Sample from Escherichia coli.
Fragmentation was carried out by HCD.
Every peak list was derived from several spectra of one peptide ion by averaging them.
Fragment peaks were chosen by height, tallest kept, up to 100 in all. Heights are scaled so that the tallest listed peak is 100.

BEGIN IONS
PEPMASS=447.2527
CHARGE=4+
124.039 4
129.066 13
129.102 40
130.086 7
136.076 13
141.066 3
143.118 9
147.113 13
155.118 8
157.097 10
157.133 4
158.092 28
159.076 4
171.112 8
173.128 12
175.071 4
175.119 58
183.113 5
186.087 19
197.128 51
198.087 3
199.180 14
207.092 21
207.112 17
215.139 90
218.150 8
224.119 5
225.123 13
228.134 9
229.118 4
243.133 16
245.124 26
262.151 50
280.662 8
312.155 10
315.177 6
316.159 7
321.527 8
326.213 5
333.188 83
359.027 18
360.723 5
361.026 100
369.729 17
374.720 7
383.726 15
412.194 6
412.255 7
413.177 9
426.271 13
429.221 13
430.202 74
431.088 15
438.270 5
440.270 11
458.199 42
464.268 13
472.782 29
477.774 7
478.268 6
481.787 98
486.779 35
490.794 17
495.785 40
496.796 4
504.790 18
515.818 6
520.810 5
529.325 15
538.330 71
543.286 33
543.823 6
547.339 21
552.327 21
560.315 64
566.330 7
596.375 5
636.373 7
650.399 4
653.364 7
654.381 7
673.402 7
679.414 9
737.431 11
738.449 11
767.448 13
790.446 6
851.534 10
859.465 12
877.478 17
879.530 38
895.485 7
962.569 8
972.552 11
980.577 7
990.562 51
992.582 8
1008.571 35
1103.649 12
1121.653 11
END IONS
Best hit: EISLM(+57.02)KPGSLLINASR 0.65 or EISLMK(+57.02)PGSLLINASR 0.20
The fragments leave the site open.
Protein's organism: Escherichia coli
Peaks accounted for for the first candidate: 158.092 is y1-NH3; 175.119 is y1; 215.139 is a2; 224.119 is y4^2; 225.123 is b2-H2O; 243.133 is b2; 245.124 is y2-NH3; 262.151 is y2; 280.662 is y5^2; 312.155 is b3-H2O; 315.177 is y3-H2O; 316.159 is y3-NH3; 333.188 is y3; 412.255 is LINA internal; 429.221 is y4-H2O; 430.202 is y4-NH3; 543.286 is y5-NH3; 560.315 is y5; 673.402 is y6